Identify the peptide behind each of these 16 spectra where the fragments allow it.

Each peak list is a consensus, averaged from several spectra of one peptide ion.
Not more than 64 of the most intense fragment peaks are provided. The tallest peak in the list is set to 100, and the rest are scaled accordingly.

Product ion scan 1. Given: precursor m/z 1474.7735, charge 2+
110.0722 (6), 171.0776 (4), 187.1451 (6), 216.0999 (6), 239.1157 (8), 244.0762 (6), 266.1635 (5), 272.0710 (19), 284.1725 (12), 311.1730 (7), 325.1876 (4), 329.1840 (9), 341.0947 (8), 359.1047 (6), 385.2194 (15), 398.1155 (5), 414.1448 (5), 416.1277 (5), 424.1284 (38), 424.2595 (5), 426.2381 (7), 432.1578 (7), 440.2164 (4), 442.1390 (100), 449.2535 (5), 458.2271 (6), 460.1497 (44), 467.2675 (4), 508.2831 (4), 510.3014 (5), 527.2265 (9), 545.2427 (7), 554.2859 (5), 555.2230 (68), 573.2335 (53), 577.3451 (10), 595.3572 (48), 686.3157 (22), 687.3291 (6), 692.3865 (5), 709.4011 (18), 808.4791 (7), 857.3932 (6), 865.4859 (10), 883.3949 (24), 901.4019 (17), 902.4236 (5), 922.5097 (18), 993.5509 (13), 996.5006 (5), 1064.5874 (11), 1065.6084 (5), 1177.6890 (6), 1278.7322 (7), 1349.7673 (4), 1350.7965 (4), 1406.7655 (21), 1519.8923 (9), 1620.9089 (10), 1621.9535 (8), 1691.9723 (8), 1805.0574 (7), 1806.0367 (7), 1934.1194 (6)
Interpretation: Q(-17.03)C(+57.02)STLLN(+0.98)TIELATLGATLAAGGVNPLTHK [0.99]
Protein match: Glutaminase 1 (glsA1, P77454)
Interpreted peaks: 442.1390 is b4-H2O; 555.2230 is b5-H2O; 573.2335 is b5; 595.3572 is y5; 460.1497 is b4; 686.3157 is b6; 1406.7655 is y15; 272.0710 is b2; 922.5097 is y9; 709.4011 is y6; 385.2194 is y3; 993.5509 is y10; 284.1725 is y2; 1064.5874 is y11; 865.4859 is y8; 1620.9089 is y17; 577.3451 is y5-H2O; 1519.8923 is y16; 341.0947 is b3-H2O; 1691.9723 is y18; 239.1157 is TH internal; 311.1730 is VNP internal; 426.2381 is NPLT internal; 545.2427 is a5; 1806.0367 is y19 iso1; 1278.7322 is y13; 432.1578 is a4; 808.4791 is y7; 1805.0574 is y19; 244.0762 is a2; 110.0722 is imm. H; 1934.1194 is y20; 359.1047 is b3; 687.3291 is b6 iso1; 1177.6890 is y12; 1065.6084 is y22-H2O^2+; 692.3865 is y6-NH3; 449.2535 is PLTH internal; 266.1635 is y2-H2O; 902.4236 is b8; 424.2595 is VNPL internal; 325.1876 is NPL internal; 1349.7673 is y14

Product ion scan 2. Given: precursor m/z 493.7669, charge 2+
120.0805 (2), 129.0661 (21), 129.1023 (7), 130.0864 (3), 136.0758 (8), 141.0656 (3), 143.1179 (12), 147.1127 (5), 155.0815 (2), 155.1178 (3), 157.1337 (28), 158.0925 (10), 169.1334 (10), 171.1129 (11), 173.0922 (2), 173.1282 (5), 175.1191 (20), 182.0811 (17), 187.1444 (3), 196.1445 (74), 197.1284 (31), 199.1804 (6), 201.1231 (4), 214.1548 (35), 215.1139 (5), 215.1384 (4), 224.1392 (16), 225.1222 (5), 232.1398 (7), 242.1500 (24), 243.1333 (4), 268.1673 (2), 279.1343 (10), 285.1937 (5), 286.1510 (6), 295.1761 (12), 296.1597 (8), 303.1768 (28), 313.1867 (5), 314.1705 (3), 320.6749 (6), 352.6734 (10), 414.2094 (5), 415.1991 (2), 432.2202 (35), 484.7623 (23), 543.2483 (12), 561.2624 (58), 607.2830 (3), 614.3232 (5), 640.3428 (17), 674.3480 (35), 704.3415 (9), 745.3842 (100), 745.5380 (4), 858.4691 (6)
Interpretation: QIALEEAGR [0.99]
Protein match: DNA polymerase I (polA, P00582)
Interpreted peaks: 745.3842 is y7; 561.2624 is y5; 674.3480 is y6; 214.1548 is a2; 432.2202 is y4; 303.1768 is y3; 242.1500 is b2; 484.7623 is precursor-H2O^2+; 129.0661 is AG internal; 175.1191 is y1; 224.1392 is b2-H2O; 543.2483 is y5-H2O; 295.1761 is b3-H2O; 158.0925 is y1-NH3; 296.1597 is b3-NH3; 232.1398 is y2; 286.1510 is y3-NH3; 858.4691 is y8; 414.2094 is y4-H2O; 313.1867 is b3; 285.1937 is a3; 215.1139 is y2-NH3; 225.1222 is b2-NH3; 243.1333 is LE internal; 215.1384 is LE-CO internal; 314.1705 is ALE internal

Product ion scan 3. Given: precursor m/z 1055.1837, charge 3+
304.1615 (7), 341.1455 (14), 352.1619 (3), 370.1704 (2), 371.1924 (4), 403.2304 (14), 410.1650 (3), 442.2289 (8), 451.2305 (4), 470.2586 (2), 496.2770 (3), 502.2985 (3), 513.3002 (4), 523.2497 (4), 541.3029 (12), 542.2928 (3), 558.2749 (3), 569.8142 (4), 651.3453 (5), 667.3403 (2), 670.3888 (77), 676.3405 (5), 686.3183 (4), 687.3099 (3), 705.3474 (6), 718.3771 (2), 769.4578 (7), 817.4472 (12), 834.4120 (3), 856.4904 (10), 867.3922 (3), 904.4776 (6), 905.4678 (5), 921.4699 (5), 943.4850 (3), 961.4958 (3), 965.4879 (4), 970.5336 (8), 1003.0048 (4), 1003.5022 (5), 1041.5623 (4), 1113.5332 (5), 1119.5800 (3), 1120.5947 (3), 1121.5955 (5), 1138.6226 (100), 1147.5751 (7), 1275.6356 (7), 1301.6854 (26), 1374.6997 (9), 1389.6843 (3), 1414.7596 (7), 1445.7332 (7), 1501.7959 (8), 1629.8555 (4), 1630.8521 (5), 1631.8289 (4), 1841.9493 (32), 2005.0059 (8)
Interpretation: QVAADANLAASM(+15.99)YPDQSLYPANSVPAVVER [0.99]
Protein match: Isocitrate lyase (aceA, P0A9G6)
Interpreted peaks: 1138.6226 is y11; 670.3888 is y6; 1841.9493 is y17; 1301.6854 is y12; 403.2304 is y3; 341.1455 is PDQ internal; 856.4904 is y8; 1501.7959 is y14; 2005.0059 is y18; 970.5336 is y9; 769.4578 is y7; 304.1615 is y2; 1414.7596 is y13; 1003.5022 is y18^2+ iso1; 1630.8521 is y15 iso1; 1121.5955 is y11-NH3; 921.4699 is y17^2+; 651.3453 is y12^2+; 1629.8555 is y15; 1631.8289 is y15 iso2; 1041.5623 is y10; 569.8142 is y11^2+; 1003.0048 is y18^2+; 502.2985 is y4; 496.2770 is PAVVE internal; 370.1704 is PANS internal

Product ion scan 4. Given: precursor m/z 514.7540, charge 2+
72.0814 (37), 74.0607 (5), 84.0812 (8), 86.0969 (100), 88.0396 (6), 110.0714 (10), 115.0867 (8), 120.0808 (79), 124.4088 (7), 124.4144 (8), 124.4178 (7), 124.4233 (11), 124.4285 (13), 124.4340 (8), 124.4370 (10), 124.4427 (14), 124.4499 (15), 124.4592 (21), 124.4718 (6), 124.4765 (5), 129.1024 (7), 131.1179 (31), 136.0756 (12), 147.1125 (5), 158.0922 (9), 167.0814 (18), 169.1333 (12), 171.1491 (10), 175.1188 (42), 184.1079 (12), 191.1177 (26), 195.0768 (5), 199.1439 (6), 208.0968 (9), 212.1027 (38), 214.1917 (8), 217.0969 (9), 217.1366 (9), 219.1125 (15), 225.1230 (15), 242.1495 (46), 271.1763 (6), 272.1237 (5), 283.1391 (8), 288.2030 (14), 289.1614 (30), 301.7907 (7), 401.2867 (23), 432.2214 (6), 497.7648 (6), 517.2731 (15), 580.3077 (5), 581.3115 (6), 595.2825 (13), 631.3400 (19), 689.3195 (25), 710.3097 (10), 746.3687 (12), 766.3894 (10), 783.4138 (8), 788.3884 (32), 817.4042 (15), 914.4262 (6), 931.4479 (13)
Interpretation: PNADDDLLR [0.99]
Protein match: Tryptophan synthase alpha chain (trpA, P0A877)
Interpreted peaks: 86.0969 is imm. L/I; 175.1188 is y1; 212.1027 is b2; 401.2867 is y3; 631.3400 is y5; 817.4042 is y7; 288.2030 is y2; 931.4479 is y8; 746.3687 is y6; 184.1079 is a2; 158.0922 is y1-NH3; 283.1391 is b3; 271.1763 is y2-NH3; 88.0396 is imm. D; 914.4262 is y8-NH3; 195.0768 is b2-NH3

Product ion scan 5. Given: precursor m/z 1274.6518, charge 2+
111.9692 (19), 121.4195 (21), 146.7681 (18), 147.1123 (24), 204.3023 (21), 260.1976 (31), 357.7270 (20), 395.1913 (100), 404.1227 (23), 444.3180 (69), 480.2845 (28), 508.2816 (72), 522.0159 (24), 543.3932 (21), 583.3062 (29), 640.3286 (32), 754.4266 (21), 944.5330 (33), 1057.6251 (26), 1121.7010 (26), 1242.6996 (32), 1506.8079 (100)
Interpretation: Q(-17.03)TISLGGC(+57.02)EIYTGQLNGTEVALLK [0.90]
Protein match: 5'-methylthioadenosine/S-adenosylhomocysteine nucleosidase (mtnN, P0AF12)
Interpreted peaks: 1506.8079 is y14; 395.1913 is b4-H2O; 508.2816 is b5-H2O; 444.3180 is y4; 944.5330 is y9; 1242.6996 is y12; 640.3286 is b7; 260.1976 is y2; 583.3062 is b6; 1057.6251 is y10; 147.1123 is y1; 404.1227 is GGC(+57.02)E internal; 543.3932 is y5

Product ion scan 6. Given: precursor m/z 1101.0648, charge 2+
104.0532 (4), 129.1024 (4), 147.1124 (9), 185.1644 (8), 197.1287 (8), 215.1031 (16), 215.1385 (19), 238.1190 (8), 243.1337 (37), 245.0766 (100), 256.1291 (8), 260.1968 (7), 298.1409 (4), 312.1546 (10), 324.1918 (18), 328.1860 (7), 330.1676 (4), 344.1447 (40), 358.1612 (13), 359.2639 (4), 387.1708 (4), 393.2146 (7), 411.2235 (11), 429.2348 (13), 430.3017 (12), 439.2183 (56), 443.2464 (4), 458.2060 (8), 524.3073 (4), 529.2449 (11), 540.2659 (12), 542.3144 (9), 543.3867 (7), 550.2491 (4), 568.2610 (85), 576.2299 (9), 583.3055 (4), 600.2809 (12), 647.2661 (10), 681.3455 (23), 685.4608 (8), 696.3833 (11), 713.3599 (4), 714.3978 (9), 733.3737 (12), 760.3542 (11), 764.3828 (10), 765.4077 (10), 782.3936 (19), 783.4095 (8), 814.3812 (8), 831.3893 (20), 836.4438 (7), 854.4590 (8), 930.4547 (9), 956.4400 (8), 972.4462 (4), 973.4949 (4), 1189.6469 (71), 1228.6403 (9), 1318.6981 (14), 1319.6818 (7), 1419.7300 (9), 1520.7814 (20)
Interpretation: Q(-17.03)LVDEITTEPDYEAALAVLK [0.99]
Protein match: Thiol peroxidase (tpx, P0A862)
Interpreted peaks: 245.0766 is DE internal; 568.2610 is b5; 1189.6469 is y11; 439.2183 is b4; 344.1447 is VDE internal; 243.1337 is EI internal; 681.3455 is b6; 1520.7814 is y14; 782.3936 is b7; 215.1385 is IT internal; 324.1918 is b3; 215.1031 is VD internal; 1318.6981 is y12; 358.1612 is DEI internal; 430.3017 is y4; 540.2659 is a5; 411.2235 is a4; 764.3828 is b7-H2O; 647.2661 is PDYEAA internal; 576.2299 is PDYEA internal; 1419.7300 is y13; 147.1124 is y1; 197.1287 is a2; 685.4608 is y7; 783.4095 is b7 iso1; 260.1968 is y2; 543.3867 is y5; 1319.6818 is y12 iso1; 328.1860 is LVD internal; 359.2639 is y3; 550.2491 is b5-H2O; 129.1024 is y1-H2O

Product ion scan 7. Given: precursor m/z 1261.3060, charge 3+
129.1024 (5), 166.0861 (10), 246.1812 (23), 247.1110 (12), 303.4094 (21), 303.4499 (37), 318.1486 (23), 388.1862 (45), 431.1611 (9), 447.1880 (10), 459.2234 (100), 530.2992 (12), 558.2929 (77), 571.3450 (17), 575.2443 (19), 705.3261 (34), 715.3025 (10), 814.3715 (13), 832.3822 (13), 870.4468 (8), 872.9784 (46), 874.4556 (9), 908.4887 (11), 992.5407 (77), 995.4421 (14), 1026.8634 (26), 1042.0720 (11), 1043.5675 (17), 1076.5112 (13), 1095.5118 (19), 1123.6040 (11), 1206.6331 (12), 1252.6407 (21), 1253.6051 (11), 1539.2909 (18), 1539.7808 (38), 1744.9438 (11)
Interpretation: Q(-17.03)YIAVM(+15.99)PGEYQGTVYVPAAPGGITLYGTGEKPIDVK [0.90]
Protein match: Putative acyl-CoA thioester hydrolase YbhC (ybhC, P46130)
Interpreted peaks: 459.2234 is b4; 558.2929 is b5; 992.5407 is y20^2+; 872.9784 is y17^2+; 388.1862 is b3; 1539.7808 is y30^2+ iso1; 705.3261 is b6; 246.1812 is y2; 318.1486 is AVM(+15.99) internal; 575.2443 is PGEYQ internal; 1539.2909 is y30^2+; 1043.5675 is y10; 571.3450 is y5; 247.1110 is VM(+15.99) internal; 1206.6331 is y11; 530.2992 is a5; 1744.9438 is y17; 1123.6040 is y22^2+; 908.4887 is y18^2+; 1042.0720 is y21^2+; 447.1880 is PGEY internal; 431.1611 is M(+15.99)PGE internal; 129.1024 is y1-H2O

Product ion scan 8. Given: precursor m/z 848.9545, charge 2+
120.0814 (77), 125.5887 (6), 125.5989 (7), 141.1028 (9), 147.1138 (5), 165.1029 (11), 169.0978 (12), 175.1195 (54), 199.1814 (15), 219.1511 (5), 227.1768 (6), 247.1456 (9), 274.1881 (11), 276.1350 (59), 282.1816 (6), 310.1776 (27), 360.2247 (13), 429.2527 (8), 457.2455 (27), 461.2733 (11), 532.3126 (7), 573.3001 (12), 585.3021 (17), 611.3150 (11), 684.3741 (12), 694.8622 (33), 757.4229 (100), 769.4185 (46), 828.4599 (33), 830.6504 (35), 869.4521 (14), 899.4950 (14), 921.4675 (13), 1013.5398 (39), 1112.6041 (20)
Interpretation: Q(-17.03)VVFQVNAAPGAATGGVK [0.99]
Protein match: Flagellar basal-body rod protein FlgC (flgC, P0ABX2)
Interpreted peaks: 757.4229 is y9; 120.0814 is imm. F; 276.1350 is FQ internal; 1013.5398 is y12; 828.4599 is y10; 457.2455 is b4; 310.1776 is b3; 1112.6041 is y13; 585.3021 is b5; 899.4950 is y11; 869.4521 is b8; 360.2247 is y4; 684.3741 is b6; 169.0978 is AP internal; 461.2733 is y5; 247.1456 is VF internal; 141.1028 is AP-CO internal; 429.2527 is a4; 532.3126 is y6; 282.1816 is a3; 219.1511 is VF-CO internal; 147.1138 is y1

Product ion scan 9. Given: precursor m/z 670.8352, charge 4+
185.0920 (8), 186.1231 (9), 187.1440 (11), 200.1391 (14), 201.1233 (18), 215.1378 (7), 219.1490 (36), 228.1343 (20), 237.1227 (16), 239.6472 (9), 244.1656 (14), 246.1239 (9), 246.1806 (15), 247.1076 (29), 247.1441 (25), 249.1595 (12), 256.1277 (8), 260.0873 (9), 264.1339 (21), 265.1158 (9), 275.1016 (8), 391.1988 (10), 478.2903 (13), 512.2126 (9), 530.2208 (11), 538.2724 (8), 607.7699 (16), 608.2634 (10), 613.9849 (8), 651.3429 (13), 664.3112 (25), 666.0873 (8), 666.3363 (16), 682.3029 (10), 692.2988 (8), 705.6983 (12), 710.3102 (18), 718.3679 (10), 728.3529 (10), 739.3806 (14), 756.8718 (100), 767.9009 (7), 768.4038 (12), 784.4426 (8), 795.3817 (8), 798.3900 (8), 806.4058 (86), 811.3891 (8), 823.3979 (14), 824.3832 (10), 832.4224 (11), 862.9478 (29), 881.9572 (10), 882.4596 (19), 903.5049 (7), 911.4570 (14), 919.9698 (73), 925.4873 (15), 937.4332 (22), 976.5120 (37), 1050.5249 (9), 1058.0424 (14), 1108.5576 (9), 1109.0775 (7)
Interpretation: QYATTYIN(+0.98)IVGKLFNEC(+57.02)ADFRR [0.75]; Q(+0.98)YATTYINIVGKLFNEC(+57.02)ADFRR [0.15]
Protein match: Nus factor SuhB (suhB, P0ADG4)
Interpreted peaks, taking the likeliest candidate: 756.8718 is y12^2+; 806.4058 is y13^2+; 919.9698 is b16-H2O^2+; 247.1076 is TY-H2O internal; 862.9478 is y14^2+; 664.3112 is y10^2+; 264.1339 is a2; 710.3102 is b6-H2O; 607.7699 is y9^2+; 237.1227 is TY-CO internal; 666.3363 is precursor-H2O^4+; 823.3979 is b7-H2O; 911.4570 is y15-H2O^2+; 478.2903 is y3; 608.2634 is y9^2+ iso1; 824.3832 is y6; 239.6472 is y3^2+; 265.1158 is TY internal; 186.1231 is GK internal; 613.9849 is y15^3+; 275.1016 is b2-NH3; 1109.0775 is y18^2+

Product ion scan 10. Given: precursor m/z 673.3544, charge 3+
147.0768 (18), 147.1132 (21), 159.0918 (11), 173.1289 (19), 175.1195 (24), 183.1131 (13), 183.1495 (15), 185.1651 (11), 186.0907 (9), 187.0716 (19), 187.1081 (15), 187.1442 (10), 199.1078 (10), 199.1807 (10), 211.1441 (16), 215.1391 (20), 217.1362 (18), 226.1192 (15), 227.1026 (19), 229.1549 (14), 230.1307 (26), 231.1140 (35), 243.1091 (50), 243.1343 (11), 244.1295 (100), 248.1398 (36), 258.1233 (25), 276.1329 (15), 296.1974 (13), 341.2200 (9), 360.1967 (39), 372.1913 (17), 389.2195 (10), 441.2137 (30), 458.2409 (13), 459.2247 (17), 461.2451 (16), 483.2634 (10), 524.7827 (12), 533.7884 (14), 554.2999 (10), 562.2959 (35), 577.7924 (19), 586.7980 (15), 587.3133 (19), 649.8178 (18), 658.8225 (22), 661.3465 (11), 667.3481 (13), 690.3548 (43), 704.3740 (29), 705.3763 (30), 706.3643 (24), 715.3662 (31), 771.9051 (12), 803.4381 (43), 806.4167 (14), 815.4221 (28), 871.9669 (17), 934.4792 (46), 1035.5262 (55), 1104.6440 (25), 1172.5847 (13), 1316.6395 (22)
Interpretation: QFLSLIGSHTMLQTTANR [0.99]
Interpreted peaks: 1035.5262 is y9; 934.4792 is y8; 803.4381 is y7; 690.3548 is y6; 360.1967 is y3; 248.1398 is a2; 562.2959 is y5; 715.3662 is y13^2+; 815.4221 is y15^2+; 258.1233 is b2-H2O; 706.3643 is y13-H2O^2+; 175.1195 is y1; 658.8225 is y12^2+; 1316.6395 is y12; 577.7924 is y10-H2O^2+; 649.8178 is y12-H2O^2+; 871.9669 is y16^2+; 459.2247 is b4-NH3; 372.1913 is b3-NH3; 461.2451 is y4; 276.1329 is b2; 586.7980 is y10^2+; 533.7884 is b10-H2O^2+; 806.4167 is y15-H2O^2+; 667.3481 is precursor-H2O^3+; 1172.5847 is y10; 458.2409 is b4-H2O; 771.9051 is y14^2+; 483.2634 is b9-H2O^2+; 389.2195 is b3; 186.0907 is AN internal

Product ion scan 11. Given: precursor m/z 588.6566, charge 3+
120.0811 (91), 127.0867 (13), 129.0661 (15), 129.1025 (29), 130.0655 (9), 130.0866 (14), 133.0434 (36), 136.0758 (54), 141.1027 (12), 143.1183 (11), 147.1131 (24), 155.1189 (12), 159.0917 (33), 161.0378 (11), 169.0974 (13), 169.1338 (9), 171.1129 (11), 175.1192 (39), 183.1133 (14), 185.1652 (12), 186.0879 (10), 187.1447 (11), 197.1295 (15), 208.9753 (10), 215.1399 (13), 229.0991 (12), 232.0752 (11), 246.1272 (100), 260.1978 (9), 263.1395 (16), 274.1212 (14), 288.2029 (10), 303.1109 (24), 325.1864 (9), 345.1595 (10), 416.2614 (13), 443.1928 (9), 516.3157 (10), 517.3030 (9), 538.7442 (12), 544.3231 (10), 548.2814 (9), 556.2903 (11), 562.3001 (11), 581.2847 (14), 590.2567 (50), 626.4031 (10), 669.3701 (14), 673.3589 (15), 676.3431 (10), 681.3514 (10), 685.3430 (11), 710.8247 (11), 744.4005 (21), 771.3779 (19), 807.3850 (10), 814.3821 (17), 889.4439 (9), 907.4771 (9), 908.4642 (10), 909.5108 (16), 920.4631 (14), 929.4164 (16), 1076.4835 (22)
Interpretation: RAEQAIWPADALPGIR [0.90]
Protein match: Alpha-2-macroglobulin (yfhM, P76578)
Interpreted peaks: 175.1192 is y1; 159.0917 is imm. W; 909.5108 is y9; 669.3701 is b6; 556.2903 is b5; 626.4031 is y6; 288.2029 is y2; 548.2814 is y10^2+

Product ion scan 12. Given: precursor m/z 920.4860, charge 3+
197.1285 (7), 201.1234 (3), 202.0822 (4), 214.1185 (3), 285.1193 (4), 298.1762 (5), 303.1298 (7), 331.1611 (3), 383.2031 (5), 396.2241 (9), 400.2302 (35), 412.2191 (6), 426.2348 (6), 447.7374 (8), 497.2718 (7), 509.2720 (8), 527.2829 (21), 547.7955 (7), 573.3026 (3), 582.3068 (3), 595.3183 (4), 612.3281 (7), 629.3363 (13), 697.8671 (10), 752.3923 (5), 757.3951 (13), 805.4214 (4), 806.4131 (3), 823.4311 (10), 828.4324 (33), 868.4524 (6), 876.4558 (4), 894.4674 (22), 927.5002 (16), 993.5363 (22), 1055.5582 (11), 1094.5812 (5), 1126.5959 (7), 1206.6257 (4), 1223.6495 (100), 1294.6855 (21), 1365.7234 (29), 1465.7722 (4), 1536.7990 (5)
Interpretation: PVTQTPQAAVTSNVAAPAQVAQTQPQR [0.99]
Protein match: Chromosomal replication initiator protein DnaA (dnaA, P03004)
Interpreted peaks: 1223.6495 is y11; 400.2302 is y3; 828.4324 is y7; 1365.7234 is y13; 894.4674 is b9; 993.5363 is b10; 527.2829 is b5; 1294.6855 is y12; 927.5002 is y8; 757.3951 is y6; 629.3363 is y5; 1055.5582 is y9; 823.4311 is b8; 396.2241 is PAQV internal; 509.2720 is b5-H2O; 197.1285 is b2; 612.3281 is y11^2+; 1126.5959 is y10; 303.1298 is TSN internal; 426.2348 is b4; 752.3923 is b7; 1536.7990 is b16; 1094.5812 is b11; 298.1762 is b3; 383.2031 is y3-NH3; 1206.6257 is y11-NH3; 876.4558 is b9-H2O; 285.1193 is TSN-H2O internal; 202.0822 is SN internal; 805.4214 is b8-H2O; 595.3183 is PAQVAQ internal; 1465.7722 is b15; 201.1234 is VT internal; 806.4131 is b8-H2O iso1; 331.1611 is TQT internal; 214.1185 is NV internal

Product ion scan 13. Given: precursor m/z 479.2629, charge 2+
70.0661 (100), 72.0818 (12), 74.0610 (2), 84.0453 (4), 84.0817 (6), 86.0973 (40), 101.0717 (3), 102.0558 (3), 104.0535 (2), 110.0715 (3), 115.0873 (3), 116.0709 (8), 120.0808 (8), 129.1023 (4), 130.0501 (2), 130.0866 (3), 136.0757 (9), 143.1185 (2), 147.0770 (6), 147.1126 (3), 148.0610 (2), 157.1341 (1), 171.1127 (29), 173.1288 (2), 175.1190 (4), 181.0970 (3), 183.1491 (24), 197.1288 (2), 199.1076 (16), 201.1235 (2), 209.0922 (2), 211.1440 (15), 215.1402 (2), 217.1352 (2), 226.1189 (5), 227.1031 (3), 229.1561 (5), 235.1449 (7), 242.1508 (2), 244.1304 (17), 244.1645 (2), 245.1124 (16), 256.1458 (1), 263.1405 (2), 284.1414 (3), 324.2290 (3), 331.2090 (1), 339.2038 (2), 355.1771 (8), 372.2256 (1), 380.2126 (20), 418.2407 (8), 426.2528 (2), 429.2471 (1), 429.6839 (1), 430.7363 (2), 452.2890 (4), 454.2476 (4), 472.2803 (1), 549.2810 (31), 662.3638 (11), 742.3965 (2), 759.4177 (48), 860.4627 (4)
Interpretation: PTPIMSGVR [0.99]
Protein match: Ribonucleoside-diphosphate reductase 1 subunit alpha (nrdA, P00452)
Interpreted peaks: 70.0661 is imm. P; 759.4177 is y7; 86.0973 is imm. L/I; 549.2810 is y5; 171.1127 is a2; 183.1491 is PI-CO internal; 380.2126 is y7^2+; 244.1304 is SGV internal; 199.1076 is b2; 211.1440 is PI internal; 72.0818 is imm. V; 662.3638 is y6; 418.2407 is y4; 226.1189 is SGV-H2O internal; 175.1190 is y1; 860.4627 is y8; 181.0970 is b2-H2O; 430.7363 is y8^2+; 74.0610 is imm. T; 742.3965 is y7-NH3; 104.0535 is imm. M; 331.2090 is y3

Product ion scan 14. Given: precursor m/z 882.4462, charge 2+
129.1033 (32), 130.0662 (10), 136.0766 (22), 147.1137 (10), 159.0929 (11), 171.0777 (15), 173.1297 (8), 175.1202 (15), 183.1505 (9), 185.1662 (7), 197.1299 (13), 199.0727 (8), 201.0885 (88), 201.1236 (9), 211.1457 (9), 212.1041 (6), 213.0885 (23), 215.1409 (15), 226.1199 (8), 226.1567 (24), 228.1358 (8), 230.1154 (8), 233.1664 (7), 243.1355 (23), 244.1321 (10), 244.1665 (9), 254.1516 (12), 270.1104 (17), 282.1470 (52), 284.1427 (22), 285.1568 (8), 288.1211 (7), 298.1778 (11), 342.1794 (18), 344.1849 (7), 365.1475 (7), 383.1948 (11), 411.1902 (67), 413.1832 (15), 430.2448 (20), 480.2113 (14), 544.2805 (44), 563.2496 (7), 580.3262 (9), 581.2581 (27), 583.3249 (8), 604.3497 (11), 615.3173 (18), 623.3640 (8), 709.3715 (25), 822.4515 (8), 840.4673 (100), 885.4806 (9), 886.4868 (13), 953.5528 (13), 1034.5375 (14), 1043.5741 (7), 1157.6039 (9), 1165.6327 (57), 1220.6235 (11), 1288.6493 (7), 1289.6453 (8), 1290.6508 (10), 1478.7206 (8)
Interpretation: Q(-17.03)VAESTPDIPKAPWEI [0.90]
Protein match: UPF0509 protein YciZ (yciZ, A5A614)
Interpreted peaks: 840.4673 is y7; 201.0885 is AE internal; 411.1902 is b4; 1165.6327 is y10; 282.1470 is b3; 544.2805 is y4; 581.2581 is b6-H2O; 709.3715 is PKAPWE internal; 226.1567 is PK internal; 213.0885 is PD internal; 243.1355 is y2-H2O; 284.1427 is PW internal; 615.3173 is y5; 270.1104 is AES-H2O internal; 413.1832 is PWE internal; 480.2113 is b5-H2O; 953.5528 is y8; 254.1516 is a3; 159.0929 is imm. W; 1220.6235 is b12; 383.1948 is a4; 183.1505 is IP-CO internal; 580.3262 is PKAPW internal; 211.1457 is IP internal; 822.4515 is y7-H2O; 583.3249 is y10^2+; 288.1211 is AES internal

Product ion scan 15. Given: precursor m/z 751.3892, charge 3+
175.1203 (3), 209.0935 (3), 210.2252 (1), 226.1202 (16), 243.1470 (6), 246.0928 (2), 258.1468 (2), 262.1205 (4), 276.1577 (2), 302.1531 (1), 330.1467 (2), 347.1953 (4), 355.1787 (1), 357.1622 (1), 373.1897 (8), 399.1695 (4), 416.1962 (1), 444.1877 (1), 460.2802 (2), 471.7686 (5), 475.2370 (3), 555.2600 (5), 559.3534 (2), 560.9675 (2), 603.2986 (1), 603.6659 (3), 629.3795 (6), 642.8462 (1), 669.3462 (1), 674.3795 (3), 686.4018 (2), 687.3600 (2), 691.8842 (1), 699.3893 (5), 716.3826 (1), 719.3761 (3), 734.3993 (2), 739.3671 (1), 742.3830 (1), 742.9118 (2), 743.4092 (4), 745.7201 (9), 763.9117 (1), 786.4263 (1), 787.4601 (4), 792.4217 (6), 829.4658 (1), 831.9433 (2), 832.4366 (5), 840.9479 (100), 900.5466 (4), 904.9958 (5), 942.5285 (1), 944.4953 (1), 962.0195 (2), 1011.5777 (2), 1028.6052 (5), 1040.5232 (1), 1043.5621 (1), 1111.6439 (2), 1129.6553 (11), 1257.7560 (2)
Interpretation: Q(-17.03)AFNKPGELNIDRVNAQQAR [0.99]
Protein match: DNA topoisomerase 1 (topA, P06612)
Interpreted peaks: 840.9479 is y15^2+; 745.7201 is precursor-NH3^3+; 792.4217 is y14^2+; 243.1470 is NK internal; 699.3893 is y12^2+; 471.7686 is y8^2+; 832.4366 is y15-NH3^2+; 904.9958 is y16^2+; 555.2600 is b5-NH3; 262.1205 is FN internal; 175.1203 is y1; 962.0195 is y17^2+; 330.1467 is b3; 687.3600 is y6; 942.5285 is y8; 642.8462 is y11^2+; 444.1877 is b4; 763.9117 is y13^2+; 1040.5232 is y9-NH3; 416.1962 is a4; 786.4263 is y7; 302.1531 is a3; 669.3462 is b6

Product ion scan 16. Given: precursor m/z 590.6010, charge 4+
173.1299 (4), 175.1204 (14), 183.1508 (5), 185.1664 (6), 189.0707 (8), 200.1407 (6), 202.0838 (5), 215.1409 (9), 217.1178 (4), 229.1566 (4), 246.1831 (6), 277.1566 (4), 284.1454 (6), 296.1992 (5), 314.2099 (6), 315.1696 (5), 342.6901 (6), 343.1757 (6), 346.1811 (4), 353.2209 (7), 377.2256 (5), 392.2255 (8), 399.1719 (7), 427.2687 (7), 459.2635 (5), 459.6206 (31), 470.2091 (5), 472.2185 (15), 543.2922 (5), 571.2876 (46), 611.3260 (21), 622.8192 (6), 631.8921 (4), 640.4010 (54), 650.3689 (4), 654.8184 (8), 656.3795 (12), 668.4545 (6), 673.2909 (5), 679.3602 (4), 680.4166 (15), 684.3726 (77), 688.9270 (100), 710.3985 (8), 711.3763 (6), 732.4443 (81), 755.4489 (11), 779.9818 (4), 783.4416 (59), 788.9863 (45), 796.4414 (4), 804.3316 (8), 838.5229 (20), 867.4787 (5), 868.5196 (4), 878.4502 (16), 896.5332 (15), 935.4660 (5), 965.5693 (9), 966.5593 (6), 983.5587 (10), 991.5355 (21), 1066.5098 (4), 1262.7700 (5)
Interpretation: RADEVIVLSPPTVASRPIIGIR [0.90]
Interpreted peaks: 688.9270 is y13^2+; 732.4443 is y14^2+; 684.3726 is b6; 783.4416 is b7; 640.4010 is y12^2+; 571.2876 is b5; 788.9863 is y15^2+; 459.6206 is y13^3+; 838.5229 is y16^2+; 680.4166 is y13-NH3^2+; 896.5332 is b8; 472.2185 is b4; 175.1204 is y1; 656.3795 is a6; 755.4489 is a7; 983.5587 is b9; 392.2255 is b7^2+; 427.2687 is y12^3+; 342.6901 is b6^2+; 343.1757 is b3; 668.4545 is y6; 1262.7700 is y12-NH3; 543.2922 is a5; 779.9818 is y15-H2O^2+; 868.5196 is a8; 631.8921 is y12-NH3^2+

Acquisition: The sample was sourced from Escherichia coli. For these spectra the fragmentation method was HCD.